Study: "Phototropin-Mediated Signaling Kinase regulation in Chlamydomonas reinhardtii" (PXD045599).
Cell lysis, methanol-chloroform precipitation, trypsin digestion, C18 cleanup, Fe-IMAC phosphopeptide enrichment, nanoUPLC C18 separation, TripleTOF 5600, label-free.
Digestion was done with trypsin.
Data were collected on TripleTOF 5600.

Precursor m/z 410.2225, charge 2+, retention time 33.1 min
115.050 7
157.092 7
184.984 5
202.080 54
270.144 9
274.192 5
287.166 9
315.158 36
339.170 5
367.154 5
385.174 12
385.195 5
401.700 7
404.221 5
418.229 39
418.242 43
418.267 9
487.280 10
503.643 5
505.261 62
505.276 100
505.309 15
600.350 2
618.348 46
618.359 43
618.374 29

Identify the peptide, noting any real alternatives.
#1 SNISGSVR, probability 0.99

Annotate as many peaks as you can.
b2 = 202.08, y2 = 274.19, b4-17 = 385.17, precursor-17^2+ = 401.70, y4 = 418.24, y5 = 505.28, y6-18 = 600.35, y6 = 618.36

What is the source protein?
Alpha-type protein kinase domain-containing protein (CHLRE_17g721850v5, A0A2K3CQB5), residues 309 to 316.

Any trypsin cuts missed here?
None.

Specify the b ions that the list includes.
b2.

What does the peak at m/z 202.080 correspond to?
The annotation at m/z 202.080 is b2, which stands for the first 2 residues (SN), charge 1+.